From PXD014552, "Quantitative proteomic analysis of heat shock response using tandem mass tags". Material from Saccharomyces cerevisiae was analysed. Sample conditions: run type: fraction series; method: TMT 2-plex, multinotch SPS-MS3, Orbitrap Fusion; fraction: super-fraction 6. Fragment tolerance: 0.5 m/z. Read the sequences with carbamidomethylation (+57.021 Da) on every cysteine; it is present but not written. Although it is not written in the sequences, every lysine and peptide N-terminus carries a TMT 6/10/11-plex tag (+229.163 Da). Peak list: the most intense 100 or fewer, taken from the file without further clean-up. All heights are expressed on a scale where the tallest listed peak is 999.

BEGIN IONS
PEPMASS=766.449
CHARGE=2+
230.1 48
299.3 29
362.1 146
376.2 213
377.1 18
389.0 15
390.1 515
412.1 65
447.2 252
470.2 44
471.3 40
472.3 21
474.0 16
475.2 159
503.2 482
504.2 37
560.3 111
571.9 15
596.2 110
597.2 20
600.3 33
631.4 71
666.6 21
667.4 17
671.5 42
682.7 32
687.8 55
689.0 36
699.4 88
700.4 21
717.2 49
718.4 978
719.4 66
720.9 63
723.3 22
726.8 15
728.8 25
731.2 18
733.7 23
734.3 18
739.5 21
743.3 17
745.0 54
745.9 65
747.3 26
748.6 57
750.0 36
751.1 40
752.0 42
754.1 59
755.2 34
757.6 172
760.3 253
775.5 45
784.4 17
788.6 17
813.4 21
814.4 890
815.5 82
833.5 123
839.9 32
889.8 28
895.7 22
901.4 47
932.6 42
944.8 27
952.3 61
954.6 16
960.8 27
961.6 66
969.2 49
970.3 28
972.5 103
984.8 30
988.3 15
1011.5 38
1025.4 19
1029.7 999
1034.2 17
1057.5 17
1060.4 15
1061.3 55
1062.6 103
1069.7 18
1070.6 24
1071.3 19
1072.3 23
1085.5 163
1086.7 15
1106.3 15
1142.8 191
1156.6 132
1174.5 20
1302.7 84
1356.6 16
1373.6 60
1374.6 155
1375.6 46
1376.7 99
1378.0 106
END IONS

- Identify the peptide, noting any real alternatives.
  CLPVDSAIAK
P(correct): 99%
Other candidates: nothing close

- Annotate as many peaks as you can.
  376.2 -> y1, 447.2 -> y2, 560.3 -> y3, 631.4 -> y4, 718.4 -> y5, 833.5 -> y6, 932.6 -> y7, 1029.7 -> y8, 1142.8 -> y9, 390.1 -> b1, 503.2 -> b2, 600.3 -> b3, 699.4 -> b4, 814.4 -> b5, 901.4 -> b6, 972.5 -> b7, 1085.5 -> b8, 1156.6 -> b9, 1011.5 -> y8-H2O, 362.1 -> a1, 475.2 -> a2, 671.5 -> a4, 757.6 -> prec-H2O++, 377.1 -> y1 M+1, 504.2 -> b2 M+1, 719.4 -> y5 M+1

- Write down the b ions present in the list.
  b1, b2, b3, b4, b5, b6, b7, b8 and b9.

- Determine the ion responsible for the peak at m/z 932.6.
  The peak at m/z 932.6 belongs to y7, i.e. the last 7 residues (VDSAIAK), charge 1+.